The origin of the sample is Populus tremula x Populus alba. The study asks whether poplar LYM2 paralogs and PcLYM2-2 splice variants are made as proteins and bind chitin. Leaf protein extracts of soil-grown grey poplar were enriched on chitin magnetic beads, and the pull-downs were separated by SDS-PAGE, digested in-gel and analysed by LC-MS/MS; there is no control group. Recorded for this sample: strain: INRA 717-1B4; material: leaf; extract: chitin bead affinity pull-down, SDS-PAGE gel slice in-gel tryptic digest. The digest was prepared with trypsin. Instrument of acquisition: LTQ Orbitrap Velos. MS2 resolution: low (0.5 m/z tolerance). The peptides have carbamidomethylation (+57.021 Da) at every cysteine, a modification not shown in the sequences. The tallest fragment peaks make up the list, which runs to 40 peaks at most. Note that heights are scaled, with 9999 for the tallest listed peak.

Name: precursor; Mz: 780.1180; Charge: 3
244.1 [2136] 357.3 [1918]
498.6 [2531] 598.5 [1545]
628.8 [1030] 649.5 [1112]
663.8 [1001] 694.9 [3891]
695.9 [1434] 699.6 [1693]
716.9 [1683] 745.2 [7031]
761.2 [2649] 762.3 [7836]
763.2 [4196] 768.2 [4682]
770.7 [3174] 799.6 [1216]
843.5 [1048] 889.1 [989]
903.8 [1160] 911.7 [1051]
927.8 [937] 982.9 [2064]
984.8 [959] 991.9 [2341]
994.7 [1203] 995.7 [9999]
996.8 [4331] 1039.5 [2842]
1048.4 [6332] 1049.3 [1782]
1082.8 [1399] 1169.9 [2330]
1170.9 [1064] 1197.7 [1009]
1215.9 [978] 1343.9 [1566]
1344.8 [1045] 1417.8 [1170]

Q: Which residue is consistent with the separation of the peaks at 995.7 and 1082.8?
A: That is a gap of 87.1, so it matches serine (S) (residue mass 87.0).

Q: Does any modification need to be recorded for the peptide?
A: No, none to report.

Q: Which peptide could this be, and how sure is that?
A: ELKPLLSFLQSSPQATQILPK (firm, 99%)

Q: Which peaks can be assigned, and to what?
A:
- y2, 244.1
- y3, 357.3
- y9++, 498.6
- y5, 598.5
- b11++, 628.8
- y12++, 649.5
- b12-H2O++, 663.8
- b6, 694.9
- b6 13C, 695.9
- y6, 699.6
- y7, 770.7
- b8-NH3, 911.7
- b18-H2O++, 982.9
- y18++, 984.8
- b18++, 991.9
- y9, 995.7
- y9 13C, 996.8
- b19++, 1048.4
- y10, 1082.8
- b10 or y11, 1169.9
- b12, 1343.9
- b12 13C, 1344.8